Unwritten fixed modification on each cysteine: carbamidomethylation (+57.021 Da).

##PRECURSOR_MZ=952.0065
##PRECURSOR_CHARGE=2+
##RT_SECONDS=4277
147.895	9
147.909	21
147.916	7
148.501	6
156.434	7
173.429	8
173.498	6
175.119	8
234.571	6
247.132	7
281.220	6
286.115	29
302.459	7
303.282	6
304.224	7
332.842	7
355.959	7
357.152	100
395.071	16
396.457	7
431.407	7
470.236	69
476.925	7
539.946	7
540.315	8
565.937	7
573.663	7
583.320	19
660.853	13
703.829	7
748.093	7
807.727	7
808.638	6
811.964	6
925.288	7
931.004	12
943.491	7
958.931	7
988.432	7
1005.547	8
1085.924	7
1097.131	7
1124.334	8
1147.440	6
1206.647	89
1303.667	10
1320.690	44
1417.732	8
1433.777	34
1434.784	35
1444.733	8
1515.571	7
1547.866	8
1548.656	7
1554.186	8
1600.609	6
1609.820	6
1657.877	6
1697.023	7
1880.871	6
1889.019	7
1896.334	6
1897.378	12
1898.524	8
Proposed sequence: [Carbamyl]-NQAILNPENTVYSIKR
Estimated confidence: toss-up
Neutral mass: 1901.998 Da
Interpreted peaks:
175.119 y1 +R
1206.647 y10
1320.690 y11 +N
660.853 y11^2+
1433.777 y12 +L
286.115 b2 +[Carbamyl]-NQ
357.152 b3 +A
470.236 b4 +I
583.320 b5 +L
1303.667 y11-NH3
943.491 precursor-NH3^2+
1434.784 y12 M+1

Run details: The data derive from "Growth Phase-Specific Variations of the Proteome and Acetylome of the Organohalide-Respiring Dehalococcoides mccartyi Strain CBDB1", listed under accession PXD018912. The sample derives from Dehalococcoides mccartyi CBDB1. Recorded for this sample: strain: CBDB1; material: cells; medium: carbonate-buffered synthetic medium with acetate, hydrogen and 1,2,3-trichlorobenzene. The digesting enzyme was trypsin.